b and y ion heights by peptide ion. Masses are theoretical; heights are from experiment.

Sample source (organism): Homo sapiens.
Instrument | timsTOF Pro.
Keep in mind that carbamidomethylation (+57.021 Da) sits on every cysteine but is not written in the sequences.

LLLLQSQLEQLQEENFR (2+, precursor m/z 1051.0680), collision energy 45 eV
227.175; 100.0 <b2>
322.187; 62.6 <y2>
340.259; 69.1 <b3>
565.273; 95.3 <y4>
668.434; 71.0 <b6>
694.315; 74.8 <y5>
796.493; 19.6 <b7>
822.374; 81.3 <y6>
1166.678; 90.7 <b10>
1192.559; 79.4 <y9>
1279.762; 51.4 <b11>
1305.643; 47.7 <y10>
1520.734; 37.4 <y12>

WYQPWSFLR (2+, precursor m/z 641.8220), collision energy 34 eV
350.150; 22.9 <b2>
522.303; 31.1 <y4>
708.383; 28.4 <y5>
805.436; 100.0 <y6>
933.494; 25.5 <y7>
1096.557; 19.0 <y8>

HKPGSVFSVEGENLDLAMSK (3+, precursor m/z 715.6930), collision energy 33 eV
420.722; 66.9 <b8 2+>
436.222; 84.5 <y4>
534.777; 88.7 <b10 2+>
549.307; 50.0 <y5>
563.288; 62.7 <b11 2+>
606.336; 62.0 <b6>
627.809; 48.6 <b12 2+>
664.333; 100.0 <y6>
753.404; 49.3 <b7>
777.417; 66.9 <y7>
798.886; 81.7 <b15 2+>
891.460; 64.1 <y8>
939.505; 24.6 <b9>
1068.547; 53.5 <b10>
1077.525; 40.1 <y10>
1206.567; 64.8 <y11>

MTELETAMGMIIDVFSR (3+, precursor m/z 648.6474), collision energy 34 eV
362.138; 93.3 <b3>
508.288; 100.0 <y4>
604.265; 61.1 <b5>
623.315; 95.6 <y5>
736.399; 77.8 <y6>
776.349; 64.5 <b7>
849.483; 12.2 <y7>
964.411; 98.9 <b9>
1208.536; 12.2 <b11>

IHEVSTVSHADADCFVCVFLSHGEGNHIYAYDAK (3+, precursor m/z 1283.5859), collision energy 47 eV
479.261; 61.7 <b4>
496.240; 65.0 <y4>
766.409; 55.8 <b7>
853.441; 95.8 <b8>
1285.084; 100.0 <b23 2+>
1337.612; 94.2 <y12>
1561.703; 54.2 <y14>

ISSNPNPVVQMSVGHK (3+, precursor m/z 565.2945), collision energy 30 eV
402.198; 95.4 <b4>
499.251; 41.7 <b5>
527.294; 15.2 <y5>
598.316; 55.3 <y11 2+>
613.294; 43.9 <b6>
646.843; 100.0 <y12 2+>
658.334; 56.0 <y6>
774.385; 68.9 <b15 2+>
786.393; 47.7 <y7>
885.461; 36.4 <y8>
984.530; 43.2 <y9>
1081.582; 24.2 <y10>
1195.625; 13.6 <y11>
1292.678; 40.9 <y12>

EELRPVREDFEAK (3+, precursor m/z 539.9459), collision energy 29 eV
218.150; 57.7 <y2>
528.278; 41.5 <b4>
562.788; 100.0 <b9 2+>
636.323; 55.4 <b10 2+>
700.844; 9.2 <b11 2+>
736.362; 78.5 <b12 2+>
738.330; 63.1 <y6>

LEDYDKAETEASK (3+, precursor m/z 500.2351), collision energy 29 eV
234.145; 45.1 <y2>
305.182; 45.5 <y3>
358.161; 34.3 <b3>
434.225; 32.3 <y4>
535.272; 64.2 <y5>
571.272; 40.5 <y10 2+>
628.786; 31.1 <y11 2+>
636.251; 35.0 <b5>
664.315; 8.6 <y6>
693.307; 75.1 <y12 2+>
735.352; 100.0 <y7>
863.447; 29.6 <y8>
978.474; 59.5 <y9>
1141.537; 43.6 <y10>

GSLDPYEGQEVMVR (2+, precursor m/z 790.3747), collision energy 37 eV
373.172; 57.2 <b4>
405.228; 57.2 <y3>
470.225; 60.0 <b5>
504.296; 46.2 <y4>
633.288; 47.6 <b6>
761.397; 38.6 <y6>
762.330; 49.7 <b7>
818.419; 70.4 <y7>
947.461; 30.3 <y8>
1076.453; 52.4 <b10>
1110.525; 64.2 <y9>
1175.521; 51.0 <b11>
1207.578; 100.0 <y10>

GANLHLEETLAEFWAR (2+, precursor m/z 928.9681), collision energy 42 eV
493.252; 100.0 <b5>
606.336; 71.7 <b6>
779.383; 81.2 <y6>
965.469; 83.0 <b9>
993.515; 41.5 <y8>
1122.558; 67.0 <y9>
1425.701; 9.4 <b13>

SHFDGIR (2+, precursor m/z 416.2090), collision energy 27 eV
288.203; 18.2 <y2>
345.224; 44.9 <y3>
372.167; 15.1 <b3>
460.251; 34.4 <y4>
607.320; 100.0 <y5>

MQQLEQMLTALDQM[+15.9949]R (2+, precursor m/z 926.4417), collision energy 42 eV
260.106; 42.3 <b2>
322.154; 54.0 <y2>
388.165; 30.7 <b3>
450.213; 81.6 <y3>
501.249; 65.0 <b4>
565.240; 56.4 <y4>
630.292; 82.8 <b5>
678.324; 41.7 <y5>
749.361; 45.4 <y6>
850.409; 100.0 <y7>
889.391; 32.5 <b7>
963.493; 44.2 <y8>
1094.533; 40.5 <y9>
1103.522; 30.7 <b9>
1174.559; 33.1 <b10>
1222.592; 20.9 <y10>
1287.644; 25.8 <b11>
1351.634; 25.8 <y11>
1464.719; 73.6 <y12>

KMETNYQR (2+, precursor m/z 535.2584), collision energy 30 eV
303.178; 66.4 <y2>
580.284; 53.8 <y4>
604.276; 64.7 <b5>
681.331; 72.3 <y5>
810.374; 61.3 <y6>
941.415; 100.0 <y7>

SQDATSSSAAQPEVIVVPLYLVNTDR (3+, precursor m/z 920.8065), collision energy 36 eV
402.162; 37.6 <b4>
545.798; 21.5 <y9 2+>
595.332; 51.1 <y10 2+>
604.305; 37.6 <y5>
677.274; 5.4 <b7>
717.389; 47.9 <y6>
880.452; 34.4 <y7>
906.380; 33.9 <b10>
993.536; 16.1 <y8>
1034.438; 35.5 <b11>
1090.589; 100.0 <y9>
1129.605; 32.8 <y21 2+>
1189.658; 37.6 <y10>